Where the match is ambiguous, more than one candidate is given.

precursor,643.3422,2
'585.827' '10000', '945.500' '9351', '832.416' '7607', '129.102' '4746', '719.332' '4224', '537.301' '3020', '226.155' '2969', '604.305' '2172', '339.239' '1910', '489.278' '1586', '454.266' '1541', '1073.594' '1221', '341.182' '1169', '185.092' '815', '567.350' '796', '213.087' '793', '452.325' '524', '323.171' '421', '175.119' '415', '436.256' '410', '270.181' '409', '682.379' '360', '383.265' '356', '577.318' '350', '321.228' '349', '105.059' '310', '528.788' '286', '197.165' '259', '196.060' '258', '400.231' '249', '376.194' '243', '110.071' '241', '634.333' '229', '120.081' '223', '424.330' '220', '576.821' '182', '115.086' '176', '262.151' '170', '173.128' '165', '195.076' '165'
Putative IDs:
1) DPKLIDDLNSR 0.99
Modifications: none
Elemental formula: C54H92N16O20
Calculated monoisotopic mass: 1284.6674 Da
Bonds covered: 10 of 10
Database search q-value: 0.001
Source protein: Carboxyl transferase (Amuc_0201, B2UM96)
Residues: 4-14
Species: Akkermansia muciniphila
Cleavage: one end was not made by the enzyme
Fragment ions: 175.12 y1, 185.09 a2, 195.08 b2-18, 213.09 b2, 226.16 int. PK, 262.15 y2, 323.17 b3-18, 339.24 int. PKL, 341.18 b3, 376.19 y3, 436.26 b4-18, 452.33 int. PKLI, 454.27 b4, 489.28 y4, 528.79 y9-17(2+), 537.30 y9(2+), 567.35 b5, 576.82 y10-18(2+), 577.32 y10-17(2+), 585.83 y10(2+), 604.31 y5, 634.33 p-18(2+), 682.38 b6, 719.33 y6, 832.42 y7, 945.50 y8, 1073.59 y9

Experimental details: Sample: Akkermansia muciniphila ATCC BAA-835. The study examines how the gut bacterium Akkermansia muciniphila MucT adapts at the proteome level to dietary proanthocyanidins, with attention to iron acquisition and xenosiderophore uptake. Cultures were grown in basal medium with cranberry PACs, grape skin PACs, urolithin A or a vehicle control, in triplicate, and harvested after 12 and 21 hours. Proteins were digested with trypsin. The peptide ions were fragmented by HCD; the mass spectrometer was Orbitrap Exploris 480.